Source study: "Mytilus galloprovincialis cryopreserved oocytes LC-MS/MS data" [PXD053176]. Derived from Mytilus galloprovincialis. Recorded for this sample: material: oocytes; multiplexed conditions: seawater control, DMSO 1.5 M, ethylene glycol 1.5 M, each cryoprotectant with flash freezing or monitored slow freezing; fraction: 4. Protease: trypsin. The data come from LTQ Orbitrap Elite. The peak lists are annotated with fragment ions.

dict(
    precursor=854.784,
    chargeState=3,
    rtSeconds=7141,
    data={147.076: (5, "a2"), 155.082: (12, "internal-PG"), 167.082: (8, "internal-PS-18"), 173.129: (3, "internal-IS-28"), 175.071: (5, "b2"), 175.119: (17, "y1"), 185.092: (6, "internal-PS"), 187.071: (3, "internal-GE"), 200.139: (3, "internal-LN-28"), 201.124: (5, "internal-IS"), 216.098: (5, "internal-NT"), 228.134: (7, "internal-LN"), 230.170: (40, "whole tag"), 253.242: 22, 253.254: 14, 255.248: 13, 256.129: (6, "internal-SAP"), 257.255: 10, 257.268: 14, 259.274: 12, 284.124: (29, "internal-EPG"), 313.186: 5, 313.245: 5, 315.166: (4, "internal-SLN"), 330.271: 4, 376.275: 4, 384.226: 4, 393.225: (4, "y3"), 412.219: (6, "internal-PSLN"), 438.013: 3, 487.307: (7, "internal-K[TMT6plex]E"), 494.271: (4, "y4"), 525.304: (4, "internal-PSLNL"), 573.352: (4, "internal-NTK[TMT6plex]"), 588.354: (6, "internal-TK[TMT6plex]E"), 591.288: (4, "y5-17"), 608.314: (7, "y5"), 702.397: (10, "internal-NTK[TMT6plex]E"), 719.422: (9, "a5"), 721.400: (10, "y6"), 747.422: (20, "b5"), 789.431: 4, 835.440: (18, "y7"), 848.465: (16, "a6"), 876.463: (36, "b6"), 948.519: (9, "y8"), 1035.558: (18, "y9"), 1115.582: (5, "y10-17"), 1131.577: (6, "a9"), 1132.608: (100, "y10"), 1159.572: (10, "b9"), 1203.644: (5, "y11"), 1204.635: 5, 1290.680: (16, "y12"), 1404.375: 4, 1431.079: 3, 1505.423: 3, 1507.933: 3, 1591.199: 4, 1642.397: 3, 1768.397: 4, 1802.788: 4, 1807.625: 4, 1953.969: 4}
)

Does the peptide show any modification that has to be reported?
Yes - a TMT 6/10/11-plex tag on K5.

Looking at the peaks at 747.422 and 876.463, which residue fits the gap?
The gap is 129.041, which matches glutamate (E), residue mass 129.043.

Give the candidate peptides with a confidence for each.
SSNTK[TMT6plex]EPGEISAPSLNLNTAFR
ID confidence: 99%
Other candidates: none found

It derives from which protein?
FACT complex subunit (MGAL_10B088394, A0A8B6CNF8), residues 598 to 619.

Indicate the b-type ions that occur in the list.
b2, b5, b6 and b9.